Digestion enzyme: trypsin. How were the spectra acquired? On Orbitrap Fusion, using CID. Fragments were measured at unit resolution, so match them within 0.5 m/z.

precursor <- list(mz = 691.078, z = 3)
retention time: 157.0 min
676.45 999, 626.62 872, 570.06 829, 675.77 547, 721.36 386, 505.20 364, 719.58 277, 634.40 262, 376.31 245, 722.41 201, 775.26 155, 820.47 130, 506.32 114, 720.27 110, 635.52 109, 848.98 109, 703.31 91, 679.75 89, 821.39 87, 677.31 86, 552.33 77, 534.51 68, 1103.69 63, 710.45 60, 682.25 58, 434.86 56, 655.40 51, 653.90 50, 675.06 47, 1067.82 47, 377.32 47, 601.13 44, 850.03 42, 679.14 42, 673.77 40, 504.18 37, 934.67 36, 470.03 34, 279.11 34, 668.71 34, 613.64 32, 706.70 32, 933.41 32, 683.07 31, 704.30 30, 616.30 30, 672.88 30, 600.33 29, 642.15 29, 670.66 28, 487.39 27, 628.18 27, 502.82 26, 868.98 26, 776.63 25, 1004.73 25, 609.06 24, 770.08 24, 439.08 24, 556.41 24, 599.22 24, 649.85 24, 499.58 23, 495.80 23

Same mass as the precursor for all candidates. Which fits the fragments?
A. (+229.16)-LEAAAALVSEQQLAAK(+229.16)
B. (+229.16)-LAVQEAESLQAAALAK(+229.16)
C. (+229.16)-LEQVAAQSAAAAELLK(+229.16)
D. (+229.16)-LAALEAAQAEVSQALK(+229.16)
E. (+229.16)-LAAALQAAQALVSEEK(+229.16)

(+229.16)-LAAALQAAQALVSEEK(+229.16) (E).

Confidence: firm
Assigned peaks: 376.31 [y1]; 505.20 [y2]; 634.40 [y3]; 721.36 [y4]; 820.47 [y5]; 1004.73 [y7]; 502.82 [y7(2+)]; 556.41 [b4]; 570.06 [b10(2+)]; 626.62 [b11(2+)]; 675.77 [b12(2+)]; 719.58 [b13(2+)]; 487.39 [y2-18]; 703.31 [y4-18]; 377.32 [y1 M+1]; 506.32 [y2 M+1]; 635.52 [y3 M+1]; 704.30 [y4-18 M+1]; 722.41 [y4 M+1]; 821.39 [y5 M+1]